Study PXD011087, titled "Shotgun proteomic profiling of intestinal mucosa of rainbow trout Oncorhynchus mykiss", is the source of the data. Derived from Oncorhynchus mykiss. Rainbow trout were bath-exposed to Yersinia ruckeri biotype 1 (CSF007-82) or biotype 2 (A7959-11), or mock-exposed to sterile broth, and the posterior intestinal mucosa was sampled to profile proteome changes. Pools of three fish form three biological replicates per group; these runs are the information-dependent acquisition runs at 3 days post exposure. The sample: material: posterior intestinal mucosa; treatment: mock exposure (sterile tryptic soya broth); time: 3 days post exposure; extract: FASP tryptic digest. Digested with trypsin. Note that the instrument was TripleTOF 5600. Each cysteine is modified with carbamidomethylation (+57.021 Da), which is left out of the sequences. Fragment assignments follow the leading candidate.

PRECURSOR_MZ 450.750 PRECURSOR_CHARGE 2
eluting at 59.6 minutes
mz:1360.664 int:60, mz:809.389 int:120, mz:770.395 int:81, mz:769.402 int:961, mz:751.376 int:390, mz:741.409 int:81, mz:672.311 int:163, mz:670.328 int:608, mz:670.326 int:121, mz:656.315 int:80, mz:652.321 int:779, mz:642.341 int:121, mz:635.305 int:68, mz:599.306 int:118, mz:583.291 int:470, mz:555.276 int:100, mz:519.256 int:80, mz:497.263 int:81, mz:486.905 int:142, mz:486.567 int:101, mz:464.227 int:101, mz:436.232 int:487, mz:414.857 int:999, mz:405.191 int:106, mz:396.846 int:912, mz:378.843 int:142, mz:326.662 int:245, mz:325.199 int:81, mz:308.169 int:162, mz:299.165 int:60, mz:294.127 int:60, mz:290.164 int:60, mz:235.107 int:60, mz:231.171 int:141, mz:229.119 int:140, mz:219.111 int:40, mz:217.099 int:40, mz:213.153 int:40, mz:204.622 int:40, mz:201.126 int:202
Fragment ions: 769.402: b7, 652.321: b6-H2O, 670.328: b6, 436.232: b4, 583.291: b5, 751.376: b7-H2O, 326.662: b6-H2O²⁺, 308.169: b3, 231.171: y2, 741.409: a7, 235.107: int. FS, 290.164: b3-H2O, 217.099: int. FS-H2O
Shortlist:
#1 HGIQFSVI 0.99
Calculated monoisotopic mass: 899.4865 Da
Explained intensity: 51%
Bonds covered: 5 of 7
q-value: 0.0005
Measured neutral mass: 899.485 Da
Stretches of unproven order: H1-I3